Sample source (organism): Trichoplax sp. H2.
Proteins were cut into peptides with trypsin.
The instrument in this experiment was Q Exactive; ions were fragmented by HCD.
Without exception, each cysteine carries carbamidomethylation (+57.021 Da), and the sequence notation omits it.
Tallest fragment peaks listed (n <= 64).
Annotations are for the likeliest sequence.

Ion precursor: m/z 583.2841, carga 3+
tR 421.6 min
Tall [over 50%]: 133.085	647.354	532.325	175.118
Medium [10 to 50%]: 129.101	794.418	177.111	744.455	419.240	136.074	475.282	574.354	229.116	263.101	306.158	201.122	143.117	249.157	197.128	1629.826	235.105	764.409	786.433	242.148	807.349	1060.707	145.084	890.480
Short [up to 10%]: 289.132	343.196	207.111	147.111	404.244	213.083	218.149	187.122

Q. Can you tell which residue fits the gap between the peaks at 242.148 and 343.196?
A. The residue mass of threonine (T) is 101.048, which matches the gap of 101.048.

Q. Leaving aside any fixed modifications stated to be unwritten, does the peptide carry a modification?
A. Nope.

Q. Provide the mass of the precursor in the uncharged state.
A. Mass (neutral) 1746.830 Da, computed as (m/z − 1.00728) × 3.

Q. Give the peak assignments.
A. [(175.118, "y1 +R"), (306.158, "y2 +M"), (419.240, "y3 +I"), (532.325, "y4 +L"), (647.354, "y5 +D"), (794.418, "y6 +F"), (242.148, "b2 +QI"), (343.196, "b3 +T"), (807.349, "b7"), (289.132, "y2-17")]

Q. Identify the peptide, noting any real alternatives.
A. QITSFDDFFDLIMR - 0.99